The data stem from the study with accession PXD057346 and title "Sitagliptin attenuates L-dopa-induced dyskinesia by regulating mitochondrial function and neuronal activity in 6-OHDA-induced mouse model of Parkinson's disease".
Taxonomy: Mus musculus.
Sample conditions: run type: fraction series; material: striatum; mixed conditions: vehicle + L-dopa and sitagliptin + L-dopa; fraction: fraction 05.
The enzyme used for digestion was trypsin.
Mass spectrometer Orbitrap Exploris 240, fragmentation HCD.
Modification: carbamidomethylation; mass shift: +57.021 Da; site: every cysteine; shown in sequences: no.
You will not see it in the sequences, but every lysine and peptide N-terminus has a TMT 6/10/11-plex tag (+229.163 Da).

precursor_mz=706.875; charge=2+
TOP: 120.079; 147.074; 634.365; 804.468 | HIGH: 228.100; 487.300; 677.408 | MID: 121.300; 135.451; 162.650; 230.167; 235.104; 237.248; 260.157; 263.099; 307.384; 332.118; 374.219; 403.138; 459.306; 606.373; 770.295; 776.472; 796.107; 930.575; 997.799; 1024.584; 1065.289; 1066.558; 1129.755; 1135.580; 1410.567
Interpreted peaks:
y1 +Q	147.074
y2 +I	260.157
b2 +GS	374.219
b3 +I	487.300
b4 +F	634.365
b6 +AV	804.468
b8 +FD	1066.558
b9-H2O	1135.580
a3	459.306
a4	606.373
a6	776.472
int FD-CO	235.104
int FD	263.099
immonium F	120.079
intact tag	230.167
Candidates, best first: {"GSIFAVFDSIQ": "secure, 99%"}
Chemical formula: C63[13C]4H102N13[15N]O19
Calculated mass: 1411.7550 Da
Intensity explained: 72%
From protein: Lupus La protein homolog (Ssb, P32067)
Observed mass: 1411.735 Da
Cleavage: one end was not made by the enzyme
Stretches of unproven order: G1-S2, A5-V6, F7-D8